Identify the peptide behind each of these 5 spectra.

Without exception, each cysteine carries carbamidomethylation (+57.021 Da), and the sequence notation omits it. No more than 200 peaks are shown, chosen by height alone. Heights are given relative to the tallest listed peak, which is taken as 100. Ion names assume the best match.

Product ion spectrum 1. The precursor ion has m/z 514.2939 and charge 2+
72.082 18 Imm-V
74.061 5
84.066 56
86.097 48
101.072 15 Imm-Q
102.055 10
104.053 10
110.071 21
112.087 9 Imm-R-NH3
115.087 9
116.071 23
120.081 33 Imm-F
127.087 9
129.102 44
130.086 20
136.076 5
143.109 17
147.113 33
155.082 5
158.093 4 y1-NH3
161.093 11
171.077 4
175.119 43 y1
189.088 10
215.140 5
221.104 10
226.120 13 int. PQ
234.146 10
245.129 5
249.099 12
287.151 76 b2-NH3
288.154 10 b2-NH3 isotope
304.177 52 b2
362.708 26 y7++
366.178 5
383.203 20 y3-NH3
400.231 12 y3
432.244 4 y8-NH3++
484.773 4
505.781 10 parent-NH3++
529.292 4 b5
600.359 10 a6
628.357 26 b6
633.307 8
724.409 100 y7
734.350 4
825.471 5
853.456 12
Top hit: FRPAGVPQR [probable, 95%]
Monoisotopic mass: 1026.5723 Da | Intensity explained: 54% | Bond coverage: 4 of 8 | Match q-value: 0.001

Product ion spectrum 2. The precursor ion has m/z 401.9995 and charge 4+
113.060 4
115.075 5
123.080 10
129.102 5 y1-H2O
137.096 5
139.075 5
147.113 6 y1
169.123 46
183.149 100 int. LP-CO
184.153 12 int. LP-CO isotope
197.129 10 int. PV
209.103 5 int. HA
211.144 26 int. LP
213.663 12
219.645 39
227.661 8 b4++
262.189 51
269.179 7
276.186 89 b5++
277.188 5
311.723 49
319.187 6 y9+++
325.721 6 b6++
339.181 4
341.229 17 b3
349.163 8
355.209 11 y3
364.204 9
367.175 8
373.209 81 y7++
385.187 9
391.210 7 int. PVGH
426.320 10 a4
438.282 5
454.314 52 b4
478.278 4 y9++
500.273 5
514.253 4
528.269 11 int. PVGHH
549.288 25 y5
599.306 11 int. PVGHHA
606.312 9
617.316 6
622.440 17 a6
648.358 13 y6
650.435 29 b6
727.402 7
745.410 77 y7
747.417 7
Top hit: ALRLPVPIPVGHHAK [confident, 99%]
Monoisotopic mass: 1603.9675 Da | Intensity explained: 67% | Bond coverage: 9 of 14 | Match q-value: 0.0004

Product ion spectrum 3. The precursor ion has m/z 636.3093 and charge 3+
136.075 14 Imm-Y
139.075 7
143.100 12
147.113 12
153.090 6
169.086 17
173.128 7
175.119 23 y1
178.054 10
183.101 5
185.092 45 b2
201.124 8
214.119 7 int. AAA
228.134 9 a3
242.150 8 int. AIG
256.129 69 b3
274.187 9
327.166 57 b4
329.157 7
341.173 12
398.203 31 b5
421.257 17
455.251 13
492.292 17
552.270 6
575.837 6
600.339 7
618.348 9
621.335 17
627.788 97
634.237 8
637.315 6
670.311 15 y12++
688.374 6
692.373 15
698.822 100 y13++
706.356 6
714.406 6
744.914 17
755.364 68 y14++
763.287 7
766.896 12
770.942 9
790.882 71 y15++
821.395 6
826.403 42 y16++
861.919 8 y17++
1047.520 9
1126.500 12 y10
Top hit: (ac)-AAAAAIGGRPNYYGNEGGR [probable, 90%]
Monoisotopic mass: 1905.9082 Da | Intensity explained: 59% | Bond coverage: 8 of 18 | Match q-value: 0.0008 | Species: Xenopus laevis

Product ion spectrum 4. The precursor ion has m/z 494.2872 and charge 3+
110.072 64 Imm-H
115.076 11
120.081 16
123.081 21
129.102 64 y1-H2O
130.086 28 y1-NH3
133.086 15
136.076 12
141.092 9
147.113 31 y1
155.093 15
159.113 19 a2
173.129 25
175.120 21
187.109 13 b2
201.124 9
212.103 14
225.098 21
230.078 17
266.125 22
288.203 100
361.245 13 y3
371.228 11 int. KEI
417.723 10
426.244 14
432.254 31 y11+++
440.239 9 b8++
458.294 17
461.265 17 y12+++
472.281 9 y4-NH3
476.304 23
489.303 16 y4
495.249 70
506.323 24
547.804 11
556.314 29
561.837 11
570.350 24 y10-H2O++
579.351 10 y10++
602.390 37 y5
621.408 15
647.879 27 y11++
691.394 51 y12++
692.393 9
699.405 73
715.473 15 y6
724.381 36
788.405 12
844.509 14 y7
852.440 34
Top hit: VSHQGKEIIQTLK [confident, 99%]
Monoisotopic mass: 1479.8409 Da | Intensity explained: 41% | Bond coverage: 9 of 12 | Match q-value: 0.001

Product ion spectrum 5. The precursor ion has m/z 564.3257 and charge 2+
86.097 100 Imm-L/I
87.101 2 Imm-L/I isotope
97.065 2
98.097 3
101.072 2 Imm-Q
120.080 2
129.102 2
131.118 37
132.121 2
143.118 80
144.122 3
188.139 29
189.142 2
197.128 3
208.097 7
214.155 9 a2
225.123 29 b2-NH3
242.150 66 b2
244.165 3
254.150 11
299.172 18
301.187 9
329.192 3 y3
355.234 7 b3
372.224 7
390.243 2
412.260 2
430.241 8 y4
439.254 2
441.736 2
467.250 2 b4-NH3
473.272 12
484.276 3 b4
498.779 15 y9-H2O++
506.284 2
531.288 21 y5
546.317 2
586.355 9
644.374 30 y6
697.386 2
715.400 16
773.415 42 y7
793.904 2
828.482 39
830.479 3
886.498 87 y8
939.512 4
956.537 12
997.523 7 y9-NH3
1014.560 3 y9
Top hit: LQLEITTGPR [confident, 99%]
Monoisotopic mass: 1126.6346 Da | Intensity explained: 57% | Bond coverage: 7 of 9 | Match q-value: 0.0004

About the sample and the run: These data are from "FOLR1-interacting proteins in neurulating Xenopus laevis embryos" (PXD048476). Taxon: Xenopus laevis. Digestion: trypsin. MS used: Q Exactive.